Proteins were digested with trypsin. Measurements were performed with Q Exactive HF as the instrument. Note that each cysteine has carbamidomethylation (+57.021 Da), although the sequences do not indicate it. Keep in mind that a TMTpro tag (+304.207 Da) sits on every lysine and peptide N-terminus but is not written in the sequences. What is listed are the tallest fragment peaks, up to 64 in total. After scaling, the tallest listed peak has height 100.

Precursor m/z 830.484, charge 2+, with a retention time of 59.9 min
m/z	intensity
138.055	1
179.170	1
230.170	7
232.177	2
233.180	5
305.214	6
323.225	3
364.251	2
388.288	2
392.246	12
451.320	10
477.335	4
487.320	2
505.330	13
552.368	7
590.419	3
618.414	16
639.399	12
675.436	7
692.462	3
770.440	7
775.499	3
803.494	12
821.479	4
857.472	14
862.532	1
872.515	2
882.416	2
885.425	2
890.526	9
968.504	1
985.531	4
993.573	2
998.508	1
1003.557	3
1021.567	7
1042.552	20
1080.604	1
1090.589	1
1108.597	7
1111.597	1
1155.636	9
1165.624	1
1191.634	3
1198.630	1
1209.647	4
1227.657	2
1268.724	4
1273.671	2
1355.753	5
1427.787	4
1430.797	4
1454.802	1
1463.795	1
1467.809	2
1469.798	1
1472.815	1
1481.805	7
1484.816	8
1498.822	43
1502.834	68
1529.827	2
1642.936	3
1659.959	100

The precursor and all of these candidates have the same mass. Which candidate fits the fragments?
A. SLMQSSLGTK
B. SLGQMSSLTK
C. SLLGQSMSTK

C, i.e. SLLGQSMSTK. Matched ions (b and y): 8 for A, 8 for B and 18 for C.

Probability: 0.99
Fragment matches: parent 1659.959; y7 1042.552; b3 618.414; y5 857.472; b2 505.330; b1 392.246; b5 803.494; y3 639.399; y1 451.320; b6 890.526; y8 1155.636; b4 675.436; y4 770.440; b7 1021.567; b8 1108.597; y2 552.368; cleaved tag 305.214; y9 1268.724; parent-H2O^2+ 821.479; b9 1209.647; y6 985.531; a2 477.335; b7-H2O 1003.557; a5 775.499; a3 590.419; b9-H2O 1191.634; b6-H2O 872.515; a7 993.573; b2-H2O 487.320; a1 364.251; y6-NH3 968.504; a6 862.532; a8 1080.604; b8-H2O 1090.589